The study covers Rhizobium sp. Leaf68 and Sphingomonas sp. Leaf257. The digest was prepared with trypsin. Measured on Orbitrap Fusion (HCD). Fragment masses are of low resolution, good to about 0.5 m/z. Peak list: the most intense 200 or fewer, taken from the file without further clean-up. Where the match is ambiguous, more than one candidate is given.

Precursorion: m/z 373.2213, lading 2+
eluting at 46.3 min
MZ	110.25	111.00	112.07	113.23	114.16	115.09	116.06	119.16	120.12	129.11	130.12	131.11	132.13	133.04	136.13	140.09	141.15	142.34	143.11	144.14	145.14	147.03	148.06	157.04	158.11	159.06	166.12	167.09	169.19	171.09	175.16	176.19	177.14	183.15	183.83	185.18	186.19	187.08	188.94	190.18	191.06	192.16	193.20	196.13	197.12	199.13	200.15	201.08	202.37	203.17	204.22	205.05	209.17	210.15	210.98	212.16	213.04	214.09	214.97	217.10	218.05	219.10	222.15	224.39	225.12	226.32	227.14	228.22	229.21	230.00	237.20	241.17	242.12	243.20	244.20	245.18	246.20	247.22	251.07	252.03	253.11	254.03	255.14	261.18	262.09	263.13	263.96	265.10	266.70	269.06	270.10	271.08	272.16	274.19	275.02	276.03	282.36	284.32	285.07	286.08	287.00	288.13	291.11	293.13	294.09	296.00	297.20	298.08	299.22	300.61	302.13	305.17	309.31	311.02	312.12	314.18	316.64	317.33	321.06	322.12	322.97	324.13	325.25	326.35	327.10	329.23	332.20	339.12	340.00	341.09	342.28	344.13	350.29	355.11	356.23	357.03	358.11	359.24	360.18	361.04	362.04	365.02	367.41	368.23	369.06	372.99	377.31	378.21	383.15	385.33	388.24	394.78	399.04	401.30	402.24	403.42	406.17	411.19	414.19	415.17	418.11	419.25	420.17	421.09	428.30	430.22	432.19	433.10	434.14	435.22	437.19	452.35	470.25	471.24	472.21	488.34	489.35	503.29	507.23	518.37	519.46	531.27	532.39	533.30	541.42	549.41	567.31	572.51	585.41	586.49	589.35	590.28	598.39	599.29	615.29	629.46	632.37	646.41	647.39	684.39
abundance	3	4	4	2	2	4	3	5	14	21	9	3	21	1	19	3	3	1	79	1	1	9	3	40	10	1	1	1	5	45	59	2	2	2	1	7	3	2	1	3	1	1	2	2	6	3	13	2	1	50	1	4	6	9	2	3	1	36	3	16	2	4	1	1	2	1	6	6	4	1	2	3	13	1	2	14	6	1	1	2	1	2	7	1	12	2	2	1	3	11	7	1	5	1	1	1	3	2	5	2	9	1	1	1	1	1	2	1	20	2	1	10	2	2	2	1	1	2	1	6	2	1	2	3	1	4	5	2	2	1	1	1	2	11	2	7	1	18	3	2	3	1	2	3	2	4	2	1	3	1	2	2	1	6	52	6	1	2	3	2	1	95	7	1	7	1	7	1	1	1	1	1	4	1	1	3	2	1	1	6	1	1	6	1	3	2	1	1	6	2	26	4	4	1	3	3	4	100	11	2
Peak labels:
m/z 120.12: Imm-F
m/z 129.11: a_2
m/z 157.04: b_2
m/z 175.16: y_1
m/z 214.09: b_3
m/z 299.22: a_4
m/z 305.17: y_2-NH3
m/z 322.12: y_2
m/z 402.24: y_3-NH3
m/z 403.42: y_3-NH3 isotope
m/z 419.25: y_3
m/z 420.17: y_3 isotope
m/z 532.39: y_4
m/z 533.30: y_4 isotope
m/z 589.35: y_5
m/z 590.28: y_5 isotope
m/z 646.41: y_6
m/z 647.39: y_6 isotope
Top hit: VGGIPFR [secure]
Elemental formula: C35H56N10O8
Calculated monoisotopic mass: 744.4283 Da
Intensity explained: 41%
Bond coverage: 6 of 6
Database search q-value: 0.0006
Protein match: Argininosuccinate lyase (argH, A0ABU5LUU3)
Measured neutral mass: 744.428 Da